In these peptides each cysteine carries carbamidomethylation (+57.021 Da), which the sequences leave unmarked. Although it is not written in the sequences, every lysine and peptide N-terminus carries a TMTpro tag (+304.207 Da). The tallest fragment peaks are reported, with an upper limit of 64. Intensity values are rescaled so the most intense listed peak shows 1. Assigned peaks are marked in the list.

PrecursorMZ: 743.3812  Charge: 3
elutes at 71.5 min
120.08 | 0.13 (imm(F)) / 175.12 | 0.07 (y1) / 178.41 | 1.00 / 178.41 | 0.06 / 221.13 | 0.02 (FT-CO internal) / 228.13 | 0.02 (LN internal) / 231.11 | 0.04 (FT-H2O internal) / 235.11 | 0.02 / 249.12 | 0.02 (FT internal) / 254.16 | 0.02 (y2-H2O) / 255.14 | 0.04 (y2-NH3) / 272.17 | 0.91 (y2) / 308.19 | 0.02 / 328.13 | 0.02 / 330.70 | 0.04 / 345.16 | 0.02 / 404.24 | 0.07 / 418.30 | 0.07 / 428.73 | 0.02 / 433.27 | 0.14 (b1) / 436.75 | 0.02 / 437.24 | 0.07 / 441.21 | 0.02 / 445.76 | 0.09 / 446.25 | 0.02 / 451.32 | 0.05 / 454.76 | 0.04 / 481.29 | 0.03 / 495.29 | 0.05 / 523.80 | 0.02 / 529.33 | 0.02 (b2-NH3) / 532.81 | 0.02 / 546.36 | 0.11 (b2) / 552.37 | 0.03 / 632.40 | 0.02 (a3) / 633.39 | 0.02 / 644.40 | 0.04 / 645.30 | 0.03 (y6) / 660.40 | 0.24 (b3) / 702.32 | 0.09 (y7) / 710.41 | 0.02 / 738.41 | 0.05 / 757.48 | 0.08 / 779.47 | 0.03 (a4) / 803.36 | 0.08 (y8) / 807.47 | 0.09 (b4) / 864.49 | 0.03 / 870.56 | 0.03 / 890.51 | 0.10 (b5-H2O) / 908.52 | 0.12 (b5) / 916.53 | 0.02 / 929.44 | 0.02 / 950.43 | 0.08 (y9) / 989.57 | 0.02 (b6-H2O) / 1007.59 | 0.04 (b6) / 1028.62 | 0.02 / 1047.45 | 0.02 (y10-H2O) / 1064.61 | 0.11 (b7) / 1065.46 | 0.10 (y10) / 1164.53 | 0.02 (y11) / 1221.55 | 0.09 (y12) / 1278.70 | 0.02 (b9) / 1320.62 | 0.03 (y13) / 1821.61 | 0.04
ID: QLNFTVGVDFTGSNGDPR
ID confidence: secure
Next best: nothing close
Modifications: only the fixed ones
Monoisotopic mass: 2227.1194 Da
Mass error: +1.1 ppm
Share of listed intensity explained: 57%
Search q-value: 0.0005
Taxon: Homo sapiens
Observed mass: 2227.122 Da
Specificity: one end was not made by the enzyme

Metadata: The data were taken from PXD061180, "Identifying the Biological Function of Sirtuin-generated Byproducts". Sample origin: Homo sapiens. Experimental condition: strain: HCT116; material: cell lysate; extract: soluble fraction after 48-58 °C heat gradient; multiplexed treatments: water control, O-acetyl-ADP-ribose, ADP-ribose, nicotinamide, NAD, AMP (1 mM each). enzyme=trypsin. Instrument: Orbitrap Fusion Lumos; fragmentation: HCD.